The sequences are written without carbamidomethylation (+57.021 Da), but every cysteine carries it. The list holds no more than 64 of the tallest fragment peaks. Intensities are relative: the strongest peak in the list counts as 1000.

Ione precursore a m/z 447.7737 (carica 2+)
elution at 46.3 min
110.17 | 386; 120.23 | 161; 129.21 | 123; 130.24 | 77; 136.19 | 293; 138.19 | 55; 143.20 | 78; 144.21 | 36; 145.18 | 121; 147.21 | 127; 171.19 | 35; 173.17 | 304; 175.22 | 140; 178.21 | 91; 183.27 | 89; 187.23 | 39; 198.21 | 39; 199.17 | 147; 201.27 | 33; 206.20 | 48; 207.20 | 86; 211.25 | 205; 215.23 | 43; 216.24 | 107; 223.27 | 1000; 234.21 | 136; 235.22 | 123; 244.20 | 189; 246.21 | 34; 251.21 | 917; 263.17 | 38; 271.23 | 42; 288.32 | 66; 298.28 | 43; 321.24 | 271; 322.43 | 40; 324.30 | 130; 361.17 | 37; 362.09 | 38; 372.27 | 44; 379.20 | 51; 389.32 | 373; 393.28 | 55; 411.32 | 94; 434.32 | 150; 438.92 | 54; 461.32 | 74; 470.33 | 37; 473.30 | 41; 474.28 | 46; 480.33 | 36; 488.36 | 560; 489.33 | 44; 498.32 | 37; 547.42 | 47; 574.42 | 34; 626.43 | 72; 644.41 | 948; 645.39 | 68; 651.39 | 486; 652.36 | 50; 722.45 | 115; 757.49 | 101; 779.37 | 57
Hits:
1. HLPLISSK 99%
Mods: none
Calculated mass: 893.5335 Da
Error: -0.7 ppm
Intensity explained: 47%
Backbone bonds with an ion: 7 of 7
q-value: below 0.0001
Protein: Putative DNA-directed RNA polymerase beta subunit 1 (SPN3US_0023, G5DEB6)
Species: Salmonella phage
Peak assignments:
110.17 | 386 <Imm-H>; 120.23 | 161 <?>; 129.21 | 123 <y1-H2O>; 130.24 | 77 <?>; 136.19 | 293 <?>; 138.19 | 55 <?>; 143.20 | 78 <?>; 144.21 | 36 <?>; 145.18 | 121 <?>; 147.21 | 127 <y1>; 171.19 | 35 <?>; 173.17 | 304 <?>; 175.22 | 140 <?>; 178.21 | 91 <?>; 183.27 | 89 <?>; 187.23 | 39 <?>; 198.21 | 39 <?>; 199.17 | 147 <?>; 201.27 | 33 <?>; 206.20 | 48 <?>; 207.20 | 86 <?>; 211.25 | 205 <?>; 215.23 | 43 <?>; 216.24 | 107 <y2-H2O>; 223.27 | 1000 <a2>; 234.21 | 136 <y2>; 235.22 | 123 <?>; 244.20 | 189 <?>; 246.21 | 34 <?>; 251.21 | 917 <b2>; 263.17 | 38 <?>; 271.23 | 42 <?>; 288.32 | 66 <?>; 298.28 | 43 <?>; 321.24 | 271 <y3>; 322.43 | 40 <?>; 324.30 | 130 <?>; 361.17 | 37 <?>; 362.09 | 38 <?>; 372.27 | 44 <?>; 379.20 | 51 <?>; 389.32 | 373 <?>; 393.28 | 55 <?>; 411.32 | 94 <?>; 434.32 | 150 <y4>; 438.92 | 54 <?>; 461.32 | 74 <b4>; 470.33 | 37 <?>; 473.30 | 41 <?>; 474.28 | 46 <?>; 480.33 | 36 <?>; 488.36 | 560 <?>; 489.33 | 44 <?>; 498.32 | 37 <?>; 547.42 | 47 <y5>; 574.42 | 34 <b5>; 626.43 | 72 <y6-H2O>; 644.41 | 948 <y6>; 645.39 | 68 <y6 iso1>; 651.39 | 486 <?>; 652.36 | 50 <?>; 722.45 | 115 <?>; 757.49 | 101 <y7>; 779.37 | 57 <?>

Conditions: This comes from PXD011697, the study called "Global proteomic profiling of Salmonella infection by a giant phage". The sample comes from Salmonella phage SPN3US. Experimental condition: material: cells; medium: M9CA medium with glucose. Proteolysis was carried out with trypsin. Instrument | Orbitrap Fusion Lumos. Fragments were measured at unit resolution, so match them within 0.5 m/z.